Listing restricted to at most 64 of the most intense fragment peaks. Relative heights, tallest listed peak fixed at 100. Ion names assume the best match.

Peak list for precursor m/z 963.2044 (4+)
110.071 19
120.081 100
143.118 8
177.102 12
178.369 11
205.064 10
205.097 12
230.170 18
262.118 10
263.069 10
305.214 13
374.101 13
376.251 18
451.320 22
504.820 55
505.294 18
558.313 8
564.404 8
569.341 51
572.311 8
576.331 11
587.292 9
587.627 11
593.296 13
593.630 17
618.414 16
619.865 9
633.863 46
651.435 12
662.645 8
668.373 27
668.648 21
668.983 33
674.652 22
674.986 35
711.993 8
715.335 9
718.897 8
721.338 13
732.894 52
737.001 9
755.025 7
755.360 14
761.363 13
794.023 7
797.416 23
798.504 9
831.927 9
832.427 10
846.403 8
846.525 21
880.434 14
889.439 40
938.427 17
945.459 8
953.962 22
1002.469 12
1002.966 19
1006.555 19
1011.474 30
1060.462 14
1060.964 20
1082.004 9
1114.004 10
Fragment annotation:
immonium F 120.081
y1 451.320
b5 846.525
b6 1006.555
immonium H 110.071
y6-NH3²⁺ 505.294
b3 618.414
tag ion 305.214
y3 651.435
y4 798.504
b7²⁺ 572.311
y2 564.404
Putative IDs:
* (+304.21)-TLVLDC(+57.02)HY(+79.97)PEDEIGHEDEAESDIFSIK(+304.21) 70%
* (+304.21)-TLVLDC(+57.02)HYPEDEIGHEDEAES(+79.97)DIFSIK(+304.21) 20%
The site of the modification is ambiguous.
Species: Mus musculus
Neutral mass: 3848.788 Da

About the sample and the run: Source species: Mus musculus. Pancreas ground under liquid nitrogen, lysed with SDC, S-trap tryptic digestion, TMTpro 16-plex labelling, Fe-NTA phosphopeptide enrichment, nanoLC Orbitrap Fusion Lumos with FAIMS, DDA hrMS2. Cleaved with trypsin. Instrument used: Orbitrap Fusion Lumos. Fragmentation used: HCD.